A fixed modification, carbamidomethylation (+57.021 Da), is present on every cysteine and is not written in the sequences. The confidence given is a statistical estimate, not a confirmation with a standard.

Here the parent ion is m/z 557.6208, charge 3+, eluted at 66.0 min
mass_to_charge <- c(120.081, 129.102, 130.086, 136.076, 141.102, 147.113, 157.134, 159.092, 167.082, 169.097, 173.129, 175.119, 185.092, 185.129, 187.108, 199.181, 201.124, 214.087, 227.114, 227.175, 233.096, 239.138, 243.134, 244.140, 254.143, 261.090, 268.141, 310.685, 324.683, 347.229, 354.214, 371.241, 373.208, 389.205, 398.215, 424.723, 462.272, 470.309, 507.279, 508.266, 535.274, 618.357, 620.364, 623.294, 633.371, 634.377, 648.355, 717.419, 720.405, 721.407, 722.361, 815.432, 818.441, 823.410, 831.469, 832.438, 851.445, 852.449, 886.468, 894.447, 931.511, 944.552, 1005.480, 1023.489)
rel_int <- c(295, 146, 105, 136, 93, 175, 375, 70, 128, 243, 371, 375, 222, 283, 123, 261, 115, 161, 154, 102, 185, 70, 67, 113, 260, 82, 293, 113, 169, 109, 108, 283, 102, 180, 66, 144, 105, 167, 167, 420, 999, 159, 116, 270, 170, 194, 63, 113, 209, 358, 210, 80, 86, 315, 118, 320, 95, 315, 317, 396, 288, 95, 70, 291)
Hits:
  SRPGHLEATVDWFR (confidence 0.99)
Mods: none | Elemental formula: C75H111N23O21 | Calculated mass: 1669.8325 Da | Bonds covered: 10 of 13 | Protein: inorganic diphosphatase (ppa2, A0A8C4EEJ7) | Protein's organism: Dicentrarchus labrax | Order taken from the database: S1-R2, P3-G4, W12-F13
Peak assignments:
| m/z | ion |
|---|---|
| 120.081 | immonium F |
| 159.092 | immonium W |
| 175.119 | y1 |
| 227.114 | b2-NH3 |
| 244.140 | b2 |
| 268.141 | b5(2+) |
| 324.683 | b6(2+) |
| 389.205 | b7(2+) |
| 398.215 | b4 |
| 424.723 | b8(2+) |
| 507.279 | a5 |
| 508.266 | y3 |
| 535.274 | b5 |
| 620.364 | a6 |
| 623.294 | y4 |
| 648.355 | b6 |
| 722.361 | y5 |
| 823.410 | y6 |
| 894.447 | y7 |
| 1005.480 | y8-H2O |
| 1023.489 | y8 |

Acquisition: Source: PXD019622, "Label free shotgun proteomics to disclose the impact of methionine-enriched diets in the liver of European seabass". Sample species: Dicentrarchus labrax. Protease: trypsin. The instrument was Q Exactive.